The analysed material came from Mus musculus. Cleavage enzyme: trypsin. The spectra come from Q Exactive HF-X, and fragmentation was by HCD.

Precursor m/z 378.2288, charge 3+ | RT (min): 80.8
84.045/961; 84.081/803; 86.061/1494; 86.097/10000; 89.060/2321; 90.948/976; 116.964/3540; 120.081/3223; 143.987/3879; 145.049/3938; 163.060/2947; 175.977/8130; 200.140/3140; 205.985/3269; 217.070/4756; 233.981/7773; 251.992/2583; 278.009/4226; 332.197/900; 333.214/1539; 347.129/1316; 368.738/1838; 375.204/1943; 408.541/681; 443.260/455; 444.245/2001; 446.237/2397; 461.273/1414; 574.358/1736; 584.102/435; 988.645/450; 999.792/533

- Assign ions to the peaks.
  - 333.214: y3 +SVK
- 461.273: y4 +Q
- 574.358: y5 +L
- 375.204: b3 +NIF
- 446.237: b4 +A
- 443.260: y4-H2O
- 444.245: y4-NH3
- 200.140: a2
- 332.197: internal IFA
- 84.045: immonium Q-NH3
- 84.081: immonium K-NH3
- 86.097: immonium L/I
- 120.081: immonium F

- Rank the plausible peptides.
  NIFAILQSVK (prob. 0.99)